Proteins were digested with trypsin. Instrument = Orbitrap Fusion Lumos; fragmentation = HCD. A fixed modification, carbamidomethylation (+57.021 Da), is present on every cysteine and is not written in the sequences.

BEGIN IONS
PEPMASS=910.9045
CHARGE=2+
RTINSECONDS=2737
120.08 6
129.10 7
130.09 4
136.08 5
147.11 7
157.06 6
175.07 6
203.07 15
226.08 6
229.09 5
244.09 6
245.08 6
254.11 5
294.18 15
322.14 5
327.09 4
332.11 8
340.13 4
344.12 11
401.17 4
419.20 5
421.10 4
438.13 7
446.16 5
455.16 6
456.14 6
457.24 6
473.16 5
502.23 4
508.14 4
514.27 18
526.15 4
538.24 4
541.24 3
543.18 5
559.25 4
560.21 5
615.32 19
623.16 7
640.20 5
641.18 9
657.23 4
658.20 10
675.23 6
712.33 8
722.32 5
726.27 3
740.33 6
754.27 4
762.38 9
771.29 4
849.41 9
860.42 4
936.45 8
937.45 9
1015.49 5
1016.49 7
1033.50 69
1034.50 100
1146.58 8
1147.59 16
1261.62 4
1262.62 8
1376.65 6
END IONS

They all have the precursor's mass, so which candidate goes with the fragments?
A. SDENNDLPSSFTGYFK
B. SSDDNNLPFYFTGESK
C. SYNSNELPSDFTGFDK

Result: A, SDENNDLPSSFTGYFK. b and y ions matched in the spectrum: 15 for A, 2 for B and 1 for C.

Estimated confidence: almost certain, 99%
Peaks accounted for: 147.11: y1, 294.18: y2, 457.24: y3, 514.27: y4, 615.32: y5, 762.38: y6, 849.41: y7, 936.45: y8, 1033.50: y9, 1146.58: y10, 1261.62: y11, 203.07: b2, 332.11: b3, 446.16: b4, 675.23: b6, 129.10: y1-H2O, 130.09: y1-NH3, 1015.49: y9-H2O, 1016.49: y9-NH3, 543.18: b5-NH3, 658.20: b6-NH3, 771.29: b7-NH3, 175.07: a2, 226.08: internal-EN-H2O, 229.09: internal-NN, 244.09: internal-EN, 245.08: internal-DE, 322.14: internal-SSF, 344.12: internal-NND, 419.20: internal-PSSF, 473.16: internal-DENN, 120.08: immonium F, 136.08: immonium Y, 937.45: y8 iso1